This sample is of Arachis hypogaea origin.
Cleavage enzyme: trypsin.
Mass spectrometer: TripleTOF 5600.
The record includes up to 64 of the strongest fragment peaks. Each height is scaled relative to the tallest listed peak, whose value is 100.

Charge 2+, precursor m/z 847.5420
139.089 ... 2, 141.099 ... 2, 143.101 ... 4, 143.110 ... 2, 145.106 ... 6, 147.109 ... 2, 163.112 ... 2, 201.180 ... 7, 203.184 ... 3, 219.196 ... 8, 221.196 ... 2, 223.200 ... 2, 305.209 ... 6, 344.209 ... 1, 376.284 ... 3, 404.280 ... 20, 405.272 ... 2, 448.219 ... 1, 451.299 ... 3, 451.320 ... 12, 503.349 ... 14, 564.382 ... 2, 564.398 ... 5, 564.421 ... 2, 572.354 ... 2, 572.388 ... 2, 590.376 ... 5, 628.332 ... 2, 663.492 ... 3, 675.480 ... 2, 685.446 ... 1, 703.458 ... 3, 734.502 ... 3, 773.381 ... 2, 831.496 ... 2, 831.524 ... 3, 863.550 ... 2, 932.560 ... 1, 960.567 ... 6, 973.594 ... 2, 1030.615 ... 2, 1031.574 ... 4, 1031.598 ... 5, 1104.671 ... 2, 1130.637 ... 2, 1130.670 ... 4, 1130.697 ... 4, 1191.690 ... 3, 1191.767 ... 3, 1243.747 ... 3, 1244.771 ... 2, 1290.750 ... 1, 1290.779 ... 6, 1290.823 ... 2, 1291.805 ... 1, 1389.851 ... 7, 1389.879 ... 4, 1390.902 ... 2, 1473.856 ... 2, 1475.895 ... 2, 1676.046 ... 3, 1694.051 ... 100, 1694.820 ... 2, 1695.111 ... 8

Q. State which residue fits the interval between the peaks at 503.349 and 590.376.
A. The spacing of 87.027 matches serine (S), whose residue mass is 87.032.

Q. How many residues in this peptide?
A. A total of 10 residues.

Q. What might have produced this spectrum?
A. (+304.21)-VVSLQEAVIK(+304.21) [99%]

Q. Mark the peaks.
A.
305.209  tag ion
376.284  a1
404.280  b1
451.320  y1
503.349  b2
564.398  y2
590.376  b3
685.446  b4-H2O
703.458  b4
734.502  y4
831.524  b5
863.550  y5
932.560  a6
960.567  b6
973.594  y6-H2O
1031.598  b7
1104.671  y7
1130.670  b8
1243.747  b9
1290.779  y9
1694.051  prec

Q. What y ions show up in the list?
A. y1, y2, y4, y5, y7 and y9.

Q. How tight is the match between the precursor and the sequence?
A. Theoretical m/z = 847.5372, thus error = +5.6 ppm.

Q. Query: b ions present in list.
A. b1, b2, b3, b4, b5, b6, b7, b8 and b9.

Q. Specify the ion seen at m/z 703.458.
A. The peak at m/z 703.458 comes from b4, that is, the first 4 residues (VVSL), charge 1+.